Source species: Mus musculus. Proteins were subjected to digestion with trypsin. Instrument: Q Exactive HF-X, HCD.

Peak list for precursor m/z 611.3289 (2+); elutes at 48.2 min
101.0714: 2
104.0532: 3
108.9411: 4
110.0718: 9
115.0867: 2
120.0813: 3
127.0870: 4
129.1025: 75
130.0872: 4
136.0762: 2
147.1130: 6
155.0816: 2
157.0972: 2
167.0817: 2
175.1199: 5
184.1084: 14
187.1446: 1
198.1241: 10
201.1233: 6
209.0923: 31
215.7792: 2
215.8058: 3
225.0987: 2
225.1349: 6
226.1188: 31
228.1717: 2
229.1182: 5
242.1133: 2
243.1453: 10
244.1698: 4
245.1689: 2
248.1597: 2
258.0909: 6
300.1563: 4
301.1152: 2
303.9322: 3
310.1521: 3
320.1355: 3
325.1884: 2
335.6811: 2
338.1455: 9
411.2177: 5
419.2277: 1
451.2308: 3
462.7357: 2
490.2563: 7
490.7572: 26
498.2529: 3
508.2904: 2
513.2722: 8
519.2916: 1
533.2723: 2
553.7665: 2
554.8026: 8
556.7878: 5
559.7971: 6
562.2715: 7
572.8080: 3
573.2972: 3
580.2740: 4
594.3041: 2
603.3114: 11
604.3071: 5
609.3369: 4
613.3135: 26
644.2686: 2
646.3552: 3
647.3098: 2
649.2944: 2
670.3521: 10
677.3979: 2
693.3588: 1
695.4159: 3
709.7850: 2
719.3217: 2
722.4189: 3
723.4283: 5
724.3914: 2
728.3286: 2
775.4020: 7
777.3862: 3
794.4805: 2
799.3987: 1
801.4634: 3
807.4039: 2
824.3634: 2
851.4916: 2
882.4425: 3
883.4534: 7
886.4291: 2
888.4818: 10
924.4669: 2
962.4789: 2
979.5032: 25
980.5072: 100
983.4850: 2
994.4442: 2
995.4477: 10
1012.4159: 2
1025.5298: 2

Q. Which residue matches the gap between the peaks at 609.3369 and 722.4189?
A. The gap comes to 113.0820. The residue that fits is leucine or isoleucine (L/I), residue mass 113.0841.

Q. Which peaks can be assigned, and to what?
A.
mz,ion
175.1199,y1 +R
508.2904,y4 +YGL
609.3369,y5 +T
722.4189,y6 +I
979.5032,y8 +PC[+57.0215]
490.2563,y8^2
243.1453,b2 +NK
613.3135,b5 +PC[+57.0215]I
962.4789,y8-NH3
225.1349,b2-H2O
226.1188,b2-NH3
136.0762,immonium Y

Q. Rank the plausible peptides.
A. NKPC[+57.0215]ITYGLR (0.90)

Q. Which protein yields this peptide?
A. Cytosolic non-specific dipeptidase (Cndp2, Q9D1A2), residues 202 to 211.

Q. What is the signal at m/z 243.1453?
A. The ion observed at m/z 243.1453 is b2. It represents the first 2 residues (NK), charge 1+.

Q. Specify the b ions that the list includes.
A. b2 and b5.

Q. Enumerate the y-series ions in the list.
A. y1, y4, y5, y6 and y8.